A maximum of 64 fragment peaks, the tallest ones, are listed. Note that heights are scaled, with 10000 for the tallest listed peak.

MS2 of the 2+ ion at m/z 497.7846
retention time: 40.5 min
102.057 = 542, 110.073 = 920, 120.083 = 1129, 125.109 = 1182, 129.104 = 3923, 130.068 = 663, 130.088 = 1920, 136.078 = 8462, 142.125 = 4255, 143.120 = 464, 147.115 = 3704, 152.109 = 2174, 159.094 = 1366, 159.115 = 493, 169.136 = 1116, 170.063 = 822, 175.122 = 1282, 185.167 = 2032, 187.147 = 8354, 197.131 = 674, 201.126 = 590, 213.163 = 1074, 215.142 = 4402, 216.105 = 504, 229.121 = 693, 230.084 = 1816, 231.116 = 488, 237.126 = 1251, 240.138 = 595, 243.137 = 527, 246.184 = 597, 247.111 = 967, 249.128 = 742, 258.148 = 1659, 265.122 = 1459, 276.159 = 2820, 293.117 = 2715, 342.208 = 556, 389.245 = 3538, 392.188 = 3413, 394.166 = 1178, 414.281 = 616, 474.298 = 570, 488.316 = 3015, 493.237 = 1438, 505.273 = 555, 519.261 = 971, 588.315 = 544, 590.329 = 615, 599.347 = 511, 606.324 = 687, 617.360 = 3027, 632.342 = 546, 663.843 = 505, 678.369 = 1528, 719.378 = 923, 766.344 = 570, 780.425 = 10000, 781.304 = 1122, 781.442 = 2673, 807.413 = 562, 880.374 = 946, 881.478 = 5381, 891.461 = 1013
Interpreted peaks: 102.06 is immonium E | 129.10 is y1-18 | 130.09 is y1-17 | 136.08 is immonium Y | 147.12 is y1 | 185.17 is int. VI-28 | 187.15 is a2 | 197.13 is b2-18 | 201.13 is int. EV-28 | 213.16 is int. VI | 215.14 is b2 | 229.12 is int. EV | 237.13 is int. TY-28 | 243.14 is int. IE | 247.11 is int. TY-18 | 258.15 is y2-18 | 265.12 is int. TY | 276.16 is y2 | 293.12 is int. YE | 342.21 is int. EVI | 389.25 is y3 | 392.19 is int. YEV | 394.17 is int. TYE | 488.32 is y4 | 493.24 is int. TYEV | 505.27 is int. YEVI | 588.32 is b5-18 | 599.35 is y5-18 | 606.32 is b5 | 617.36 is y5 | 780.43 is y6 | 881.48 is y7
Interpretation: LTYEVIEK - very high
Modifications: none
Elemental formula: C46H75N9O15
Calculated mass: 993.5383 Da
Precursor mass error: +16.5 ppm
Share of listed intensity explained: 71%
Bond coverage: 7 of 7
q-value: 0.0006
Protein: Bifunctional protein PyrR (pyrR, A0A1D2KVV7)
Organism: Brochothrix thermosphacta

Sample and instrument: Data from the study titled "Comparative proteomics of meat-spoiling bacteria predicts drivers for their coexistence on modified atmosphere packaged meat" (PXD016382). Experimental condition: material: bacterial cells; medium: meat simulation medium; time: exponential growth phase. Proteins were proteolysed with trypsin. Precursors were fragmented using HCD; instrument: Q Exactive HF-X.